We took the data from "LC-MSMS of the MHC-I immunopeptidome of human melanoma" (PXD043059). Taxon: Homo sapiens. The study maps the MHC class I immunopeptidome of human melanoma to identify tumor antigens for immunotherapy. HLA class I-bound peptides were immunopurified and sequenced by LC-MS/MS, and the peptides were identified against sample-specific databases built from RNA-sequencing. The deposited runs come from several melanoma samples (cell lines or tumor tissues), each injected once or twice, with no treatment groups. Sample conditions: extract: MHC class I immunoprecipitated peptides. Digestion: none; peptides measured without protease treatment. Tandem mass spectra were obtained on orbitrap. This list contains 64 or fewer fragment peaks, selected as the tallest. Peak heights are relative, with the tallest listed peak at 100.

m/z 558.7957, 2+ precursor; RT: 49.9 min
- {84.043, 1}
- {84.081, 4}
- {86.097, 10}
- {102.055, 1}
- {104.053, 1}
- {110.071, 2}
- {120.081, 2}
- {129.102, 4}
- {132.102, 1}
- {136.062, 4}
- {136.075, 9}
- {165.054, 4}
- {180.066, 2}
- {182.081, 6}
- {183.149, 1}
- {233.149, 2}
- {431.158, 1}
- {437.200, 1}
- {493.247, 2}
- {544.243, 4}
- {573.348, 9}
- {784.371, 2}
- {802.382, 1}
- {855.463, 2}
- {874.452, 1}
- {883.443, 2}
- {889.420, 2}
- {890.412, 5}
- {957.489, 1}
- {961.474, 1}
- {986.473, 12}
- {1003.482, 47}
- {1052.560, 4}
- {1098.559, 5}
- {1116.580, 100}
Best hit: IPSMDRREL (0.90)
Modifications: none; Molecular formula: C46H81N15O15S; Theoretical neutral mass: 1115.5757 Da; Explained intensity: 57%; Backbone bonds with an ion: 2 of 8; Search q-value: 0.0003; Protein: Tetratricopeptide repeat protein 14 (TTC14, Q96N46); Location: 110-118
Explained peaks:
- {84.043, 1} = imm E-18
- {84.081, 4} = ?
- {86.097, 10} = imm L/I
- {102.055, 1} = imm E
- {104.053, 1} = imm M
- {110.071, 2} = ?
- {120.081, 2} = ?
- {129.102, 4} = ?
- {132.102, 1} = y1
- {136.062, 4} = ?
- {136.075, 9} = ?
- {165.054, 4} = ?
- {180.066, 2} = ?
- {182.081, 6} = ?
- {183.149, 1} = a2
- {233.149, 2} = ?
- {431.158, 1} = internal PSMD
- {437.200, 1} = ?
- {493.247, 2} = b8^2
- {544.243, 4} = b5
- {573.348, 9} = y4
- {784.371, 2} = ?
- {802.382, 1} = y6-17
- {855.463, 2} = ?
- {874.452, 1} = ?
- {883.443, 2} = ?
- {889.420, 2} = y7-17
- {890.412, 5} = ?
- {957.489, 1} = ?
- {961.474, 1} = ?
- {986.473, 12} = y8-17
- {1003.482, 47} = ?
- {1052.560, 4} = ?
- {1098.559, 5} = ?
- {1116.580, 100} = precursor